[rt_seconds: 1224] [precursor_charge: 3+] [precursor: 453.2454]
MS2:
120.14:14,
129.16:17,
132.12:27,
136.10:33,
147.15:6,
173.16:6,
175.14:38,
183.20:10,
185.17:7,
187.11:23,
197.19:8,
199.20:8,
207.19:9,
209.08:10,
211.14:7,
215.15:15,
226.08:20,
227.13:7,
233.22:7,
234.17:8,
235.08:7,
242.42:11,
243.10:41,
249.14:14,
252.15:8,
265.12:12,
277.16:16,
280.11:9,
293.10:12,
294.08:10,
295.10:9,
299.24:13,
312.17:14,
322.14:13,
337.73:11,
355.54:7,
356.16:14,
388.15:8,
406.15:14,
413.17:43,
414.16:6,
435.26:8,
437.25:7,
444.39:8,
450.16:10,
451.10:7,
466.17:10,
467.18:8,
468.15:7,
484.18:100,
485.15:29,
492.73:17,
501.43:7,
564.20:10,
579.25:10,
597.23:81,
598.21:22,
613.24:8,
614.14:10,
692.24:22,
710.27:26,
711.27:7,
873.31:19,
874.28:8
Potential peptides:
- NQLEYLLATHR (prob. 0.99)
PTMs: none | Molecular formula: C60H96N18O18 | Mass error: -0.5 ppm | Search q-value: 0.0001 | Neutral mass: 1356.714 Da | Stretches of unproven order: N1-Q2
Identified fragments: y4 = 484.18, y5 = 597.23, y3 = 413.17, b2 = 243.10, y1 = 175.14, imm Y = 136.10, y6 = 710.27, y5 13C = 598.21, b2-NH3 = 226.08, y7 = 873.31, a2 = 215.15, y2 = 312.17, b3 = 356.16, y5²⁺ = 299.24, y4-H2O = 466.17, y3²⁺ = 207.19, y6 13C = 711.27, y7²⁺ = 437.25, y6²⁺ = 355.54, y3 13C = 414.16

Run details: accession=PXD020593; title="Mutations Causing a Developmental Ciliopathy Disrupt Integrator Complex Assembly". The study covers Drosophila melanogaster and Homo sapiens. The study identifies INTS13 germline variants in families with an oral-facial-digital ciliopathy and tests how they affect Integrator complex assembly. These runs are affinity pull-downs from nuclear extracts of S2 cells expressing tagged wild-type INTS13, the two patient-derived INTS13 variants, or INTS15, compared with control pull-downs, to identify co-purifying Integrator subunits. Recorded for this sample: strain: S2. The proteins underwent trypsin digestion. These spectra were measured on Orbitrap Fusion. Fragment tolerance: 0.5 m/z.